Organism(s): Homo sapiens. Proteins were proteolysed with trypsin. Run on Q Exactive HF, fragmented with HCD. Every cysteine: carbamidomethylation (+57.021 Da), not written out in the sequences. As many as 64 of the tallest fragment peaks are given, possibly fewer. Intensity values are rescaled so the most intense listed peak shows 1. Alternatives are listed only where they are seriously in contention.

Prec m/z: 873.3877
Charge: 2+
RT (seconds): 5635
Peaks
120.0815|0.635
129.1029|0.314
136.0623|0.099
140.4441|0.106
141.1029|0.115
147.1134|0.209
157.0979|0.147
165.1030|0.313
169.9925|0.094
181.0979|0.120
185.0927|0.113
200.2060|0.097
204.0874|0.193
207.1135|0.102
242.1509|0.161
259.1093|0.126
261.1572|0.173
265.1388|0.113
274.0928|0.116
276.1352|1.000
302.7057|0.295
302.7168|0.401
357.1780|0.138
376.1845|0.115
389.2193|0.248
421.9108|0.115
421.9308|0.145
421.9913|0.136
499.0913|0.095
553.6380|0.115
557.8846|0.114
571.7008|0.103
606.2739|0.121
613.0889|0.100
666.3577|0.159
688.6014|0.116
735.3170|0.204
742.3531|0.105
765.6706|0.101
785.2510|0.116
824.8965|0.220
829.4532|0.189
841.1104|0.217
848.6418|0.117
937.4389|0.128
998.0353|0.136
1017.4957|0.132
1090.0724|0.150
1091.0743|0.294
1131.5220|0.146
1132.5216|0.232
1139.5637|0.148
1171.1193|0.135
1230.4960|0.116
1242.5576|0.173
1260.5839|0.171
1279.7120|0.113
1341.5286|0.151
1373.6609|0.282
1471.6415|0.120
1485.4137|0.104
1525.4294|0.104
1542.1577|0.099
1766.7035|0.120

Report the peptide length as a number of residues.
A total of 14 residues.

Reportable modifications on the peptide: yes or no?
Yes, as follows: phosphorylation on S7.

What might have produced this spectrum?
FQIQDIS(ph)VETEDNK
ID confidence: 0.99
Runners-up: none close

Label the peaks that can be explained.
b2+ = 276.14, Imm-F = 120.08, y1-H2O+ = 129.10, b3+ = 389.22, y1+ = 147.11, y6+ = 735.32, y2+ = 261.16, y10-H3PO4+ = 1131.52, int IQD = 357.18, b2-NH3+ = 259.11, y5+ = 606.27, y3+ = 376.18

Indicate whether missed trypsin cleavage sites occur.
No missed sites.

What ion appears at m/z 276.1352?
What appears at m/z 276.1352 is b2+, namely the first 2 residues (FQ), charge 1+.